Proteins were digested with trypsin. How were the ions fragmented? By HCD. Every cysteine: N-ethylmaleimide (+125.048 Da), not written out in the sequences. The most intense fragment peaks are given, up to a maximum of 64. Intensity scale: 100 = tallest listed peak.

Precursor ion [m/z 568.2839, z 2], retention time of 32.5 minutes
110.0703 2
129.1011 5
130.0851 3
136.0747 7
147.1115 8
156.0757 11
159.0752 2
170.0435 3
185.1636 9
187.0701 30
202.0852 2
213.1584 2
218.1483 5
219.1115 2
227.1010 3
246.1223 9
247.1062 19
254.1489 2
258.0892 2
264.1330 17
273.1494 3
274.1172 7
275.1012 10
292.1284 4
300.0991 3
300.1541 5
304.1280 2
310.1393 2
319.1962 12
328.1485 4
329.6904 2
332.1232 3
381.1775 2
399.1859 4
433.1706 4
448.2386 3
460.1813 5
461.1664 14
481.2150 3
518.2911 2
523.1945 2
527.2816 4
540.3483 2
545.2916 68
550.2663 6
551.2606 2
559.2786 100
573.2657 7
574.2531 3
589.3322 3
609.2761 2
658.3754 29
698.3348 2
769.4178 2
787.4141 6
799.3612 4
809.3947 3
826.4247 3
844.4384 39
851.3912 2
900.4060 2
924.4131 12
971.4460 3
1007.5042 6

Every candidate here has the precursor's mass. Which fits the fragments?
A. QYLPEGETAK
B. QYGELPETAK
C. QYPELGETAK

Option B. Matching the b and y ions to the spectrum gives 7 for A, 12 for B and 7 for C.

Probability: 0.99
Labelled peaks: 129.1011 -> y(1)-H2O, 130.0851 -> y(1)-NH3, 136.0747 -> imm. Y, 147.1115 -> y(1), 159.0752 -> internal-GE-CO, 187.0701 -> internal-GE, 218.1483 -> y(2), 227.1010 -> internal-PE, 264.1330 -> a(2), 273.1494 -> y(5)++, 274.1172 -> b(2)-H2O, 275.1012 -> b(2)-NH3, 292.1284 -> b(2), 300.1541 -> internal-GEL, 310.1393 -> internal-PET-H2O, 319.1962 -> y(3), 328.1485 -> internal-PET, 329.6904 -> y(6)++, 332.1232 -> b(3)-NH3, 399.1859 -> internal-PETA, 448.2386 -> y(4), 460.1813 -> b(4)-H2O, 461.1664 -> b(4)-NH3, 527.2816 -> y(5)-H2O, 545.2916 -> y(5), 559.2786 -> precursor-H2O++, 573.2657 -> b(5)-H2O, 574.2531 -> b(5)-NH3, 658.3754 -> y(6), 787.4141 -> y(7), 799.3612 -> b(7)-H2O, 826.4247 -> y(8)-H2O, 844.4384 -> y(8), 900.4060 -> b(8)-H2O, 971.4460 -> b(9)-H2O, 1007.5042 -> y(9)